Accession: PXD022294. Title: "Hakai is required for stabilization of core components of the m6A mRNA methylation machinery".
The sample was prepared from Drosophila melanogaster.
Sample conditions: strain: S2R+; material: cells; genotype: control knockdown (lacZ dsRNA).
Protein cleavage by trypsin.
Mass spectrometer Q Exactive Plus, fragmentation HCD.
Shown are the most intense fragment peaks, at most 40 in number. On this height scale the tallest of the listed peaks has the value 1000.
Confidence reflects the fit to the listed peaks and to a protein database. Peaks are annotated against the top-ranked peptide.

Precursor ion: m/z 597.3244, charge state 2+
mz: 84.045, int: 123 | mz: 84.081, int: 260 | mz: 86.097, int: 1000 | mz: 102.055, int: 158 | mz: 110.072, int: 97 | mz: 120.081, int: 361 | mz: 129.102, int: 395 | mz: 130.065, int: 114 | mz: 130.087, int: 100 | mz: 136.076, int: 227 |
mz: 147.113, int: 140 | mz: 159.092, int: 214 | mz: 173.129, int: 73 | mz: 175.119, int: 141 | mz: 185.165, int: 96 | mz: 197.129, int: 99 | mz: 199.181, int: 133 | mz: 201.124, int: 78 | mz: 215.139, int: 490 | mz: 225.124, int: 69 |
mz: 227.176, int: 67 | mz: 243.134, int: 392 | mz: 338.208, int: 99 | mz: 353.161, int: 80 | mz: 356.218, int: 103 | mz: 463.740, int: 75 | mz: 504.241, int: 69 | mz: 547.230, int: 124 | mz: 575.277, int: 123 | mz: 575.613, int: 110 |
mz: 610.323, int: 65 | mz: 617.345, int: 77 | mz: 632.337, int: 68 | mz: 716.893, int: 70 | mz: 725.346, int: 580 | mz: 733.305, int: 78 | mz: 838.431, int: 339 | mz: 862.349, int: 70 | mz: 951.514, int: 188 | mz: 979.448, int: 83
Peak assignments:
147.113,y1
610.323,y6
725.346,y7
838.431,y8
951.514,y9
243.134,b2
356.218,b3
129.102,y1-H2O
130.087,y1-NH3
201.124,y2-NH3
225.124,b2-H2O
338.208,b3-H2O
102.055,a1
215.139,a2
199.181,IL-CO internal
227.176,IL internal
84.045,imm. E-H2O
84.081,imm. K-NH3
86.097,imm. L/I
136.076,imm. Y
Suggested sequence: EILLN[Deamidated]GTYAAK [firm]
Mods: deamidation on N5 | Chemical formula: C54H88N12O18 | Theoretical neutral mass: 1192.6340 Da | Error: +0.2 ppm | Intensity explained: 69% | Cleavages seen: 5 of 10 | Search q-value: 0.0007 | Observed mass: 1192.634 Da | Residues whose order the peaks leave open: E1-I2, G6-A10